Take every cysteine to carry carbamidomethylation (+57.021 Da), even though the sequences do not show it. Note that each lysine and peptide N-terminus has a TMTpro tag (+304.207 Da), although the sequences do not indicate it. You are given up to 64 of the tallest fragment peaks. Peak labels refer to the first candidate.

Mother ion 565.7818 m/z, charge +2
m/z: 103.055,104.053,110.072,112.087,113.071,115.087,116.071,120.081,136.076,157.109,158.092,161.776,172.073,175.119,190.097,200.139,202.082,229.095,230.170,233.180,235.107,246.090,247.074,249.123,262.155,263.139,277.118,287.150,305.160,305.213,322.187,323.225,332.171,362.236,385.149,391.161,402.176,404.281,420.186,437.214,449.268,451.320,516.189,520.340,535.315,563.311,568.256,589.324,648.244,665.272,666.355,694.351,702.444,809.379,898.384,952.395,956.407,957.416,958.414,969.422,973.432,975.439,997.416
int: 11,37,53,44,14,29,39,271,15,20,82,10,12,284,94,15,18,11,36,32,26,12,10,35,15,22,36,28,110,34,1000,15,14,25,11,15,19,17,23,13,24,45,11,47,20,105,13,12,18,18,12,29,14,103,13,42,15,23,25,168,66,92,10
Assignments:
y1 +R	175.12
y2 +F	322.19
y3 +D	437.21
y4 +M	568.26
b1 +G	362.24
b2 +S	449.27
b3 +N	563.31
b4 +M	694.35
b5 +D	809.38
y1-H2O	157.11
y1-NH3	158.09
y2-NH3	305.16
y3-NH3	420.19
y5-NH3	665.27
a3	535.32
a4	666.36
SN internal	202.08
NM internal	246.09
MD internal	247.07
imm M	104.05
imm R-NH3	112.09
imm F	120.08
intact tag	305.21
What it could be: {"GSNMDFR": "secure"}
Modified residues: only the fixed ones; Precursor mass error: -1.8 ppm; Share of listed intensity explained: 65%; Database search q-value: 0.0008; Protein: Eukaryotic translation initiation factor 4H (EIF4H, Q15056); Position in protein: 192-198; Protein's organism: Homo sapiens; Measured neutral mass: 1129.549 Da

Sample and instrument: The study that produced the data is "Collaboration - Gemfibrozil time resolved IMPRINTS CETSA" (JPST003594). The analysed material came from Homo sapiens. Recorded for this sample: strain: PC3; fraction: 5. Proteins were digested with trypsin. Fragment spectra were generated by HCD and measured on Q Exactive.